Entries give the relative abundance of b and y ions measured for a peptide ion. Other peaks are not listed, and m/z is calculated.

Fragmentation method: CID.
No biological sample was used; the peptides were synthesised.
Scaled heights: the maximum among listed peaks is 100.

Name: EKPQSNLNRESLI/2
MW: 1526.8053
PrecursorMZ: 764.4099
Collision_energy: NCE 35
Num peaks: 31
245.186 2 y2
258.145 1 b2
332.218 1 y3
355.198 1 b3
366.206 1 y6^2
399.211 1 b7^2
456.233 2 b8^2
461.261 2 y4
483.256 1 b4
523.285 1 y9^2
534.283 2 b9^2
570.288 10 b5
587.315 3 y10^2
598.805 4 b10^2
617.362 8 y5
635.841 100 y11^2
642.321 11 b11^2
698.863 40 b12^2
699.889 26 y12^2
731.405 11 y6
797.415 2 b7
844.489 4 y7
911.458 1 b8
958.532 5 y8
1045.564 11 y9
1067.559 2 b9
1173.622 3 y10
1196.602 1 b10
1270.675 36 y11
1283.634 1 b11
1396.718 1 b12

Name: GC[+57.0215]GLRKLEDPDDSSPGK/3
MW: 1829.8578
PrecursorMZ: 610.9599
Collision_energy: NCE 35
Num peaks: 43
204.134 1 y2
218.059 2 b2
272.637 1 b5^2
275.081 1 b3
295.643 1 y6^2
301.187 10 y3
336.684 1 b6^2
353.156 1 y7^2
388.165 2 b4
388.219 2 y4
393.226 7 b7^2
401.682 18 y8^2
457.747 4 b8^2
459.196 2 y9^2
475.251 14 y5
515.261 100 b9^2
544.266 2 b5
563.787 1 b10^2
580.259 1 y11^2
590.278 8 y6
621.301 4 b11^2
644.307 1 y12^2
672.361 2 b6
678.814 29 b12^2
705.305 5 y7
722.330 1 b13^2
722.357 1 y13^2
765.846 10 b14^2
778.899 1 y14^2
785.445 3 b7
802.358 56 y8
807.410 11 y15^2
814.373 2 b15^2
842.883 5 b16^2
887.425 1 y16^2
914.488 2 b8
917.385 6 y9
1029.515 10 b9
1046.427 2 y10
1126.567 1 b10
1159.511 1 y11
1241.594 1 b11
1356.621 1 b12

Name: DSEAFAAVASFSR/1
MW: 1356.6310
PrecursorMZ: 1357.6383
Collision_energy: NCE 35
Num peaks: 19
403.146 1 b4
409.219 1 y3
496.251 1 y4
550.214 1 b5
567.289 1 y5
621.251 1 b6
666.357 1 y6
692.289 2 b7
737.394 1 y7
791.357 2 b8
808.431 1 y8
862.394 1 b9
949.426 1 b10
955.500 2 y9
1026.537 26 y10
1096.495 1 b11
1155.579 2 y11
1183.527 1 b12
1242.611 100 y12

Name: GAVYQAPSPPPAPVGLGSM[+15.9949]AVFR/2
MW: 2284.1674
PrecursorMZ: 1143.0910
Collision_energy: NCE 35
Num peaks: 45
322.187 1 y2
391.198 2 b4
421.256 2 y3
492.293 2 y4
519.256 2 b5
575.308 4 y11^2
590.293 21 b6
610.826 1 y12^2
639.328 1 y5
659.353 4 y13^2
687.346 2 b7
707.879 4 y14^2
726.360 2 y6
756.406 54 y15^2
774.378 23 b8
783.382 9 y7
848.448 39 y17^2
871.431 2 b9
883.967 31 y18^2
896.466 2 y8
947.996 8 y19^2
953.487 14 y9
968.484 3 b10
1029.527 9 y20^2
1052.556 1 y10
1065.536 2 b11
1136.573 1 b12
1149.609 11 y11
1220.646 2 y12
1233.626 1 b13
1317.698 6 y13
1332.695 7 b14
1389.716 1 b15
1414.751 10 y14
1502.800 6 b16
1511.804 100 y15
1559.822 2 b17
1598.836 5 y16
1646.854 1 b18
1695.889 74 y17
1766.926 9 y18
1793.889 1 b19
1864.926 1 b20
1894.984 2 y19
1963.995 2 b21

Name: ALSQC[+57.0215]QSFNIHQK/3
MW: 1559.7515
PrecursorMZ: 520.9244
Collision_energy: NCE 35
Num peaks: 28
147.113 1 y1
185.128 46 b2
206.619 1 y3^2
263.161 2 y4^2
272.160 8 b3
275.171 10 y2
320.182 4 y5^2
400.219 4 b4
412.230 15 y3
437.233 9 y7^2
501.262 22 y8^2
525.314 6 y4
560.250 2 b5
581.277 100 y9^2
639.357 25 y5
643.801 5 b11^2
645.306 34 y10^2
688.308 11 b6
707.830 6 b12^2
745.364 13 y12^2
775.340 2 b7
786.426 5 y6
873.458 4 y7
922.409 1 b8
1001.516 1 y8
1036.452 1 b9
1149.536 1 b10
1161.547 1 y9

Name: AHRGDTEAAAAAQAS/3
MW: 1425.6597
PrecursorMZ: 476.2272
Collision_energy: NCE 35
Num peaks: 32
177.087 9 y2
183.106 1 b3^2
209.103 1 b2
269.130 2 b5^2
305.146 2 y3
319.654 1 b6^2
365.204 1 b3
376.183 4 y4
384.175 14 b7^2
419.694 20 b8^2
422.226 2 b4
447.220 8 y5
455.212 61 b9^2
490.731 32 b10^2
518.257 1 y6
526.249 30 b11^2
537.253 1 b5
561.768 16 b12^2
609.789 1 y13^2
625.797 100 b13^2
638.300 1 b6
660.331 4 y8
661.316 54 b14^2
678.319 1 y14^2
767.343 2 b7
789.374 1 y9
838.380 1 b8
890.421 1 y10
909.417 1 b9
980.454 1 b10
1051.492 1 b11
1122.529 1 b12

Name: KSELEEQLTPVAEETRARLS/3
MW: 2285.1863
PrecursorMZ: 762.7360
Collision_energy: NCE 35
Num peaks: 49
216.134 1 b2
219.134 1 y2
294.155 1 b5^2
345.177 2 b3
352.214 5 y6^2
375.235 1 y3
416.735 3 y7^2
446.272 1 y4
458.261 2 b4
479.248 1 b8^2
481.257 1 y8^2
516.775 2 y9^2
529.772 1 b9^2
566.309 1 y10^2
578.298 1 b10^2
587.304 4 b5
602.373 1 y5
614.836 19 y11^2
663.351 1 b12^2
665.360 25 y12^2
703.421 3 y6
716.346 4 b6
721.902 31 y13^2
727.872 3 b13^2
785.931 31 y14^2
792.394 1 b14^2
832.464 3 y7
844.405 3 b7
850.452 57 y15^2
914.974 50 y16^2
920.968 1 b16^2
956.487 1 b17^2
957.489 4 b8
961.506 1 y8
971.516 44 y17^2
1032.543 1 y9
1034.537 1 b18^2
1036.037 35 y18^2
1058.536 5 b9
1079.553 100 y19^2
1131.612 1 y10
1155.589 1 b10
1228.664 1 y11
1254.658 1 b11
1325.695 1 b12
1329.712 1 y12
1442.796 1 y13
1454.737 1 b13
1583.780 1 b14

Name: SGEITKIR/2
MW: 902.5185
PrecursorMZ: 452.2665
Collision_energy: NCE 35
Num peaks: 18
145.061 11 b2
175.119 24 y1
259.176 4 y4^2
274.103 47 b3
288.203 21 y2
315.719 17 y5^2
365.211 8 b7^2
380.240 32 y6^2
387.187 22 b4
408.751 41 y7^2
416.298 61 y3
488.235 11 b5
517.346 100 y4
616.330 7 b6
630.430 47 y5
729.414 16 b7
759.472 8 y6
816.494 1 y7

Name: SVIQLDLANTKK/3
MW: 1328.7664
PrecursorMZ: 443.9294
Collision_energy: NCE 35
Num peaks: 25
138.108 1 y2^2
147.113 1 y1
187.108 8 b2
245.653 1 y4^2
275.208 1 y2
300.192 1 b3
337.713 1 y6^2
376.255 1 y3
395.227 1 y7^2
428.250 1 b4
451.769 1 y8^2
490.298 1 y4
515.798 5 y9^2
541.334 1 b5
561.336 1 y5
572.340 100 y10^2
592.338 1 b11^2
621.874 1 y11^2
656.361 1 b6
674.420 1 y6
769.445 1 b7
789.446 1 y7
840.483 1 b8
902.531 1 y8
954.525 1 b9

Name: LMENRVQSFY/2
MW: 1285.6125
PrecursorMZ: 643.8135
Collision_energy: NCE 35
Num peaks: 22
182.081 2 y1
245.132 6 b2
329.150 22 y2
372.197 1 b6^2
374.174 3 b3
400.208 1 y6^2
416.182 25 y3
436.226 1 b7^2
457.230 1 y7^2
479.742 13 b8^2
521.751 9 y8^2
544.240 94 y4
553.277 99 b9^2
587.271 4 y9^2
743.387 41 b6
799.410 3 y6
871.445 100 b7
913.453 10 y7
958.477 36 b8
1042.495 27 y8
1105.546 18 b9
1173.536 1 y9

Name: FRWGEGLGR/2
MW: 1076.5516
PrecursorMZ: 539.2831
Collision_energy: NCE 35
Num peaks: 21
175.119 7 y1
232.140 3 y2
266.148 1 y5^2
274.142 1 b4^2
304.177 22 b2
345.224 3 y3
367.174 4 b6^2
387.698 1 y7^2
402.246 62 y4
423.716 2 b7^2
452.227 1 b8^2
465.749 6 y8^2
490.256 5 b3
547.278 4 b4
588.310 29 y6
676.320 49 b5
733.342 7 b6
774.389 100 y7
846.426 22 b7
903.447 20 b8
930.490 2 y8

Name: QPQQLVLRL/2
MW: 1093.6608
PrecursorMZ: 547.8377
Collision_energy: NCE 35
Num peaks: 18
226.119 1 b2
288.203 88 y2
354.177 4 b3
371.253 1 y6^2
401.287 100 y3
435.282 16 y7^2
482.236 42 b4
482.290 42 b8^2
483.808 4 y8^2
500.355 79 y4
595.320 1 b5
613.440 24 y5
694.388 1 b6
741.498 12 y6
807.472 3 b7
869.557 7 y7
963.573 1 b8
966.609 1 y8

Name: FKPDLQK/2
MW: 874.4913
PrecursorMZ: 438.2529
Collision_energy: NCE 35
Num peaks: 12
147.113 1 y1
276.171 28 b2
300.671 1 y5^2
364.719 2 y6^2
373.223 1 b3
388.255 5 y3
488.250 3 b4
503.282 1 y4
600.335 100 y5
601.334 19 b5
728.430 1 y6
729.393 2 b6

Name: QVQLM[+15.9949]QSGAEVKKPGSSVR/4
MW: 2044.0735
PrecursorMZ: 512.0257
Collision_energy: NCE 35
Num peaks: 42
175.119 1 y1
181.113 1 y3^2
228.134 2 b2
244.145 1 y7^3
274.187 1 y2
301.666 4 y6^2
319.866 3 y9^3
356.193 2 b3
361.219 1 y3
362.880 3 y10^3
365.714 4 y7^2
386.559 3 y11^3
405.567 12 y12^3
429.761 4 y8^2
434.577 22 y13^3
448.251 1 y4
469.277 1 b4
479.296 11 y9^2
505.273 5 y5
526.275 90 y15^3
533.284 1 b15^3
543.817 11 y10^2
562.294 1 b16^3
563.970 100 y16^3
579.336 12 y11^2
591.305 1 b17^3
602.326 6 y6
606.656 37 y17^3
607.846 50 y12^2
616.312 2 b5
624.328 1 b18^3
639.679 3 y18^3
651.362 23 y13^2
658.337 1 b12^2
715.392 15 y14^2
722.385 1 b13^2
730.421 1 y7
744.371 1 b6
888.424 1 b8
957.584 1 y9
959.461 1 b9
1088.504 1 b10